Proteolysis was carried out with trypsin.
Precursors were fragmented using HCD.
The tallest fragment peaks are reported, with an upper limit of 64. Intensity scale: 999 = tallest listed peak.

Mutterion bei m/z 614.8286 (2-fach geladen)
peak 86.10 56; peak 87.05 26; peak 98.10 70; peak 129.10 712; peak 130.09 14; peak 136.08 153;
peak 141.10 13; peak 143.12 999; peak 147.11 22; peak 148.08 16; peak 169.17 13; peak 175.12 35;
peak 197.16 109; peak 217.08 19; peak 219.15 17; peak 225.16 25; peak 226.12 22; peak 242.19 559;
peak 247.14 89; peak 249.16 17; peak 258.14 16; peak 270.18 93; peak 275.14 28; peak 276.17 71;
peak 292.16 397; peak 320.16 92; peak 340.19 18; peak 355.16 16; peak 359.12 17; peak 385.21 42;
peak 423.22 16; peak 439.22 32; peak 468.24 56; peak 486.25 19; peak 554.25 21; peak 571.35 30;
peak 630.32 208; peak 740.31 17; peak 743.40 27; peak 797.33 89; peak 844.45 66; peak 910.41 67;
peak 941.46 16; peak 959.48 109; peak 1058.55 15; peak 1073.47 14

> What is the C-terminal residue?
Arginine, written R.

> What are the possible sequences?
[Carbamidomethyl]-LVDTLPQETR (prob. 90%)

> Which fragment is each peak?
86.10 is immonium L/I; 143.12 is a1; 175.12 is y1; 217.08 is DT internal; 226.12 is PQ internal; 242.19 is a2; 270.18 is b2; 276.17 is y2; 355.16 is PQE internal; 385.21 is b3; 468.24 is b4-18; 486.25 is b4; 630.32 is y5; 743.40 is y6; 844.45 is y7; 941.46 is y8-18; 959.48 is y8; 1058.55 is y9

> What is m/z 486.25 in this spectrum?
The signal at m/z 486.25 corresponds to b4, namely the first 4 residues (LVDT), charge 1+.

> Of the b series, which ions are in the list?
b2, b3 and b4.